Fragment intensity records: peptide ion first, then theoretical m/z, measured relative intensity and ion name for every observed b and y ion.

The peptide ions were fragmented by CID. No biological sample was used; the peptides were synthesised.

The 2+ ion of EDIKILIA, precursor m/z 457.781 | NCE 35
  203.139, 60 = y2
  243.632, 2 = b4²⁺
  245.077, 5 = b2
  316.223, 10 = y3
  335.747, 6 = y6²⁺
  356.716, 3 = b6²⁺
  358.161, 5 = b3
  393.260, 5 = y7²⁺
  413.258, 100 = b7²⁺
  429.307, 24 = y4
  486.256, 3 = b4
  557.402, 27 = y5
  670.486, 6 = y6
  712.424, 16 = b6
  825.508, 27 = b7

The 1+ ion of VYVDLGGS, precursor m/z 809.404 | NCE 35
  263.139, 6 = b2
  333.177, 3 = y4
  362.207, 2 = b3
  448.204, 25 = y5
  477.234, 20 = b4
  547.272, 32 = y6
  590.318, 85 = b5
  647.340, 93 = b6
  704.361, 100 = b7
  710.336, 21 = y7

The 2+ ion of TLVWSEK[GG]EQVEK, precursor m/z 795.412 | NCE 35
  276.155, 6 = y2
  314.207, 13 = b3
  375.224, 10 = y3
  500.287, 14 = b4
  502.256, 2 = y7²⁺
  503.282, 14 = y4
  545.772, 6 = y8²⁺
  587.319, 3 = b5
  632.325, 21 = y5
  638.812, 69 = y9²⁺
  688.346, 100 = y10²⁺
  716.361, 6 = b6
  722.359, 2 = b11²⁺
  744.888, 4 = y11²⁺
  874.463, 21 = y6
  958.499, 8 = b7
  1003.505, 19 = y7
  1087.542, 8 = b8
  1090.537, 76 = y8
  1215.600, 8 = b9
  1276.617, 45 = y9
  1314.669, 14 = b10
  1375.685, 7 = y10
  1443.711, 10 = b11

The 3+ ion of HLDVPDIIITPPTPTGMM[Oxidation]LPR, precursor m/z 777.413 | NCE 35
  251.150, 1 = b2
  272.172, 3 = y2
  385.256, 2 = y3
  395.708, 2 = b7²⁺
  411.204, 2 = y7²⁺
  452.250, 7 = b8²⁺
  459.730, 2 = y8²⁺
  465.246, 3 = b4
  508.792, 20 = b9²⁺
  510.254, 2 = y9²⁺
  532.291, 2 = y4
  559.316, 51 = b10²⁺
  607.307, 100 = y11²⁺
  607.843, 89 = b11²⁺
  656.369, 2 = b12²⁺
  657.831, 27 = y12²⁺
  677.325, 4 = b6
  714.373, 11 = y13²⁺
  720.353, 5 = y6
  755.419, 6 = b14²⁺
  790.409, 9 = b7
  899.974, 1 = b17²⁺
  903.493, 17 = b8
  918.454, 2 = y8
  933.497, 3 = y17²⁺
  973.492, 3 = b18²⁺
  983.031, 1 = y18²⁺
  1016.578, 20 = b9
  1078.560, 19 = b20²⁺
  1116.554, 5 = y10
  1117.625, 58 = b10
  1213.607, 42 = y11
  1214.678, 25 = b11
  1311.731, 4 = b12
  1314.654, 5 = y12

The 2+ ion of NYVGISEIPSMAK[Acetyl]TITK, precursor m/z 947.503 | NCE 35
  278.114, 2 = b2
  361.245, 2 = y3
  377.182, 7 = b3
  434.203, 3 = b4
  462.292, 4 = y4
  547.287, 8 = b5
  566.326, 1 = y10²⁺
  630.847, 4 = y11²⁺
  632.398, 10 = y5
  634.320, 4 = b6
  674.363, 1 = y12²⁺
  703.435, 7 = y6
  716.861, 3 = b13²⁺
  730.905, 3 = y13²⁺
  759.416, 6 = y14²⁺
  763.362, 10 = b7
  767.385, 1 = b14²⁺
  808.950, 19 = y15²⁺
  834.475, 5 = y7
  874.450, 8 = b16²⁺
  876.446, 36 = b8
  890.482, 5 = y16²⁺
  921.507, 7 = y8
  973.499, 3 = b9
  1018.560, 100 = y9
  1060.531, 1 = b10
  1131.644, 18 = y10
  1191.571, 3 = b11
  1260.687, 10 = y11
  1262.609, 5 = b12
  1347.719, 27 = y12
  1432.714, 4 = b13
  1460.803, 3 = y13
  1517.824, 9 = y14
  1533.762, 1 = b14
  1646.846, 2 = b15
  1747.894, 2 = b16

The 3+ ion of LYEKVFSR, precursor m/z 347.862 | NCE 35
  175.119, 13 = y1
  205.113, 2 = y3²⁺
  254.648, 3 = y4²⁺
  262.151, 7 = y2
  277.155, 16 = b2
  317.184, 2 = b5²⁺
  318.695, 4 = y5²⁺
  383.216, 83 = y6²⁺
  406.197, 2 = b3
  409.219, 11 = y3
  434.234, 1 = b7²⁺
  464.748, 100 = y7²⁺
  508.288, 5 = y4
  636.383, 1 = y5